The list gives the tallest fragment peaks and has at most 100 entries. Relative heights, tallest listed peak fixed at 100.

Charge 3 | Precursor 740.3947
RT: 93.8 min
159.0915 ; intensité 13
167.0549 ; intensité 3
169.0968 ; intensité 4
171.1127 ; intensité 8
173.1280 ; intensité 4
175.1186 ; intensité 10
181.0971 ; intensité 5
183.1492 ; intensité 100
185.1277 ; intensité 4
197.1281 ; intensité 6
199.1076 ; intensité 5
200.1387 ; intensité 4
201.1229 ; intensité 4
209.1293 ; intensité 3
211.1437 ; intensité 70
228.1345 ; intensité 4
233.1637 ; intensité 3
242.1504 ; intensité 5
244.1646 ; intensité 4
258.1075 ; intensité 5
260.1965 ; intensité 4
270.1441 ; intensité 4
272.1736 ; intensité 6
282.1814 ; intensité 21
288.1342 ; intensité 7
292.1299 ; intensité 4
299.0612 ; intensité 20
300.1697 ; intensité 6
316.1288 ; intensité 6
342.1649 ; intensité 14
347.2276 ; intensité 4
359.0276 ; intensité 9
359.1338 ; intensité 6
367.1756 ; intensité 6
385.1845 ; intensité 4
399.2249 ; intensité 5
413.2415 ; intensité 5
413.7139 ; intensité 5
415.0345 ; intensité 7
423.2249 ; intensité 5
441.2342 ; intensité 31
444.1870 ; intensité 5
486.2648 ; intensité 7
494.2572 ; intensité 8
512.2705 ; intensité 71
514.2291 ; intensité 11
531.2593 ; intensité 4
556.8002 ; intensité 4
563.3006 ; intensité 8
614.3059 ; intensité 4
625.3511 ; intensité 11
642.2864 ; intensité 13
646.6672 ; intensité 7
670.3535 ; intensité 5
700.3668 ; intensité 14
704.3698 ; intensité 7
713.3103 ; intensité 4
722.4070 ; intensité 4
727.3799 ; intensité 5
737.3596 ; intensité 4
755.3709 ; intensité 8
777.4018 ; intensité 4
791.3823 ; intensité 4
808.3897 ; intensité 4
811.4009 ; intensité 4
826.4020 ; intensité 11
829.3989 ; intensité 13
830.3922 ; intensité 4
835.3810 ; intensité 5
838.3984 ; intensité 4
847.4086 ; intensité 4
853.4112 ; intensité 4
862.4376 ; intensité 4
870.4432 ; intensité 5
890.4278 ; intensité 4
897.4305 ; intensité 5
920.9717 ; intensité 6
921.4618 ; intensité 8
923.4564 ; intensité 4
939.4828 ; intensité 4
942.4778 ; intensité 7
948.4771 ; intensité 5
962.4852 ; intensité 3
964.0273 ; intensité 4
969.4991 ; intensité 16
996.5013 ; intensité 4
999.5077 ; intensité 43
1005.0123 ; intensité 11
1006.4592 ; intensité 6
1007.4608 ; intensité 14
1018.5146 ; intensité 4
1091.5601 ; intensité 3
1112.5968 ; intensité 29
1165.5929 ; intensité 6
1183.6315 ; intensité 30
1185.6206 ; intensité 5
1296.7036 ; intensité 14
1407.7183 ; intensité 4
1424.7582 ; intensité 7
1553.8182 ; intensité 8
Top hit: (+26)-ALAPTWEQLALGLEHSETVK
Match probability: 80%
Could also be: another sequence or form, 20%
Observed mass: 2218.162 Da
Peaks accounted for:
imm W 159.0915
int. AP 169.0968
int. LG 171.1127
int. TV-CO 173.1280
int. PT-H2O 181.0971
a2 183.1492
int. LA 185.1277
int. PT 199.1076
int. TV 201.1229
b2 211.1437
int. QL 242.1504
int. EQ 258.1075
int. APT 270.1441
b3 282.1814
int. TW 288.1342
int. WE 316.1288
y6-NH3^2 342.1649
y3 347.2276
int. PTW-H2O 367.1756
int. PTW 385.1845
int. WEQ 444.1870
int. PTWE 514.2291
y10^2 556.8002
y5 563.3006
int. PTWEQ 642.2864
y17^3 646.6672
y6 700.3668
y13-NH3^2 704.3698
int. PTWEQL 755.3709
y14^2 777.4018
y7-H2O 811.4009
y7 829.3989
y15^2 870.4432
y16^2 920.9717
b8 923.4564
y8 942.4778
y17^2 969.4991
y18-NH3^2 996.5013
y9 999.5077
y18^2 1005.0123
y10 1112.5968
y11 1183.6315
y12 1296.7036
y13 1424.7582
y14 1553.8182

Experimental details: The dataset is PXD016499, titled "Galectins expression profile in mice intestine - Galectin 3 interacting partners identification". The sample was obtained from Mus musculus. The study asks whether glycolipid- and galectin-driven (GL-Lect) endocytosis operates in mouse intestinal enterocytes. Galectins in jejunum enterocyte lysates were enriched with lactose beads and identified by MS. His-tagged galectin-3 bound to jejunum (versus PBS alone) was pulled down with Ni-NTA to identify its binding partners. Sample conditions: strain: C57BL/6; material: jejunum enterocytes. The proteins had been digested by trypsin. Ion dissociation was performed by HCD.